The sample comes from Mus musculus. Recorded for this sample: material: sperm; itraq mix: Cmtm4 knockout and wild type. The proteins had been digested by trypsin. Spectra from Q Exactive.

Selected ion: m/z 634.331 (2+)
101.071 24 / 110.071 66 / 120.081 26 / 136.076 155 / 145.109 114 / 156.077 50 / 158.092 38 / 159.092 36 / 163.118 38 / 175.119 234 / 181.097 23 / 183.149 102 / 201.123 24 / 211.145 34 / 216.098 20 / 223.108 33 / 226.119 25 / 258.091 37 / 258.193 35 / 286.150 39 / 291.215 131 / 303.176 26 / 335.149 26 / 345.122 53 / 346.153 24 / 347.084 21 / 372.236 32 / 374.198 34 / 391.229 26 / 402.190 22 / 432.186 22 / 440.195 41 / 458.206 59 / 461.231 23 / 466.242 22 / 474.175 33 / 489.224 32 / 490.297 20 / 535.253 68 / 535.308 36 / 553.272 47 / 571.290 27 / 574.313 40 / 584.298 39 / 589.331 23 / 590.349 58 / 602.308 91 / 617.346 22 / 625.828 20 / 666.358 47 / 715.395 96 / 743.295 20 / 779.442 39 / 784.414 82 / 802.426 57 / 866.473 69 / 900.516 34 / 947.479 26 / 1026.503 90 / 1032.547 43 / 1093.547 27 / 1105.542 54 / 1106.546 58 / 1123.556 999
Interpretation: [iTRAQ4plex]-PC[Carbamidomethyl]SLLSYQR - high, 99%
Molecular formula: C52[13C]3H90N15[15N]O16S
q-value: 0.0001
Protein match: Calicin (Ccin, Q8CDE2)
Location: 265-273
Species: Mus musculus
Fragment assignments:
Imm-Q 101.07
Imm-Y 136.08
cleaved tag 145.11
y_1-NH3 158.09
y_1 175.12
y_2-NH3 286.15
y_2 303.18
a_2 374.20
b_2 402.19
a_3 461.23
y_3 466.24
b_3 489.22
y_4 553.27
a_4 574.31
b_4-H2O 584.30
b_4 602.31
y_5 666.36
b_5 715.40
y_6 779.44
b_6-H2O 784.41
b_6 802.43
y_7 866.47
b_7-H2O 947.48
y_8 1026.50
b_8 1093.55